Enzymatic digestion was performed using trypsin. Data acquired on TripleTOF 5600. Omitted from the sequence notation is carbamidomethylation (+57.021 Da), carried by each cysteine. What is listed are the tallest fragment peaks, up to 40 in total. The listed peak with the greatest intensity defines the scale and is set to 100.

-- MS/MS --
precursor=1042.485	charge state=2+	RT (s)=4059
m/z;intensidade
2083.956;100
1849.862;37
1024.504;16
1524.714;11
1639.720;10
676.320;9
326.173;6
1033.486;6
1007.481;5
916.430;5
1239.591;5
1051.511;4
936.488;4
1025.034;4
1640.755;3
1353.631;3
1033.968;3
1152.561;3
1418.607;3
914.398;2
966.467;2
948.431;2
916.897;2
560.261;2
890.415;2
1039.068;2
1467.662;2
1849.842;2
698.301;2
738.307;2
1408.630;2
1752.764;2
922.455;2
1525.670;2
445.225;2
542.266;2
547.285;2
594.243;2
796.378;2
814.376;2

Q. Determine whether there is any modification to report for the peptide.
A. No, nothing to report.

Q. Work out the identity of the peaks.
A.
547.285  y4
676.320  y5
936.488  y7
1051.511  y8
1152.561  y9
1239.591  y10
1353.631  y11
1467.662  y12
1524.714  y13
1639.720  y14
1849.862  y16
560.261  b5
1408.630  b13
916.430  y16-18^2
542.266  b5-18
914.398  b9-18
1033.486  precursor-18^2
1033.968  precursor-17^2
2083.956  precursor
326.173  int(PLD)

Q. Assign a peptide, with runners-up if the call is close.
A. SFPLDGNNSTDFIEDWVK (almost certain, 99%)

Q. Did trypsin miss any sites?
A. Zero.

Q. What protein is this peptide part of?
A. Beta carbonic anhydrase 1, chloroplastic (BCA1, P27140), residues 238 to 255; number of other genes with the same peptide: 8.

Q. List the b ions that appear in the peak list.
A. b5 and b13.

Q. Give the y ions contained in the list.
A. y4, y5, y7, y8, y9, y10, y11, y12, y13, y14 and y16.